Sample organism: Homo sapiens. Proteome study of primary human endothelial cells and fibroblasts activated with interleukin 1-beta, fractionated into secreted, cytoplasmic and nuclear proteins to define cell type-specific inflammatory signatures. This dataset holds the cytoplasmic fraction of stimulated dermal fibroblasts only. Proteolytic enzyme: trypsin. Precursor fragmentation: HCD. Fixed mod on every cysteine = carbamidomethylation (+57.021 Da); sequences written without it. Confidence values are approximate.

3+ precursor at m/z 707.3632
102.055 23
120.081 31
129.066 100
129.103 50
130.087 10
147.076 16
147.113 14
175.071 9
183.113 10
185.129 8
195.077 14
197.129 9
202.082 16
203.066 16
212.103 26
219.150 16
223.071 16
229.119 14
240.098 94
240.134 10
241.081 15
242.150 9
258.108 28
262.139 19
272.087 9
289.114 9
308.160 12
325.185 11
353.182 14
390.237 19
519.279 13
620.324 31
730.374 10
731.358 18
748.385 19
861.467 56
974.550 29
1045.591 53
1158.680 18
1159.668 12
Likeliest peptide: EQLDSSNSTIAILQTEKDK [firm, 99%]
Modifications: none
Elemental formula: C88H150N24O36
Calculated mass: 2119.0645 Da
Protein: General vesicular transport factor p115 (USO1, O60763)
Protein positions: 876-894
Observed mass: 2119.068 Da
What each peak is: a1 at 102.06; y1-H2O at 129.10; y1-NH3 at 130.09; int. SS-CO at 147.08; y1 at 147.11; int. SS at 175.07; int. IA at 185.13; int. SN at 202.08; int. DS at 203.07; int. LD at 229.12; b2-H2O at 240.10; b2-NH3 at 241.08; int. QL at 242.15; b2 at 258.11; y2 at 262.14; int. SSN at 289.11; b3-H2O at 353.18; y3 at 390.24; y4 at 519.28; y5 at 620.32; y6-H2O at 730.37; y6-NH3 at 731.36; y6 at 748.39; y7 at 861.47; y8 at 974.55; y9 at 1045.59; y10 at 1158.68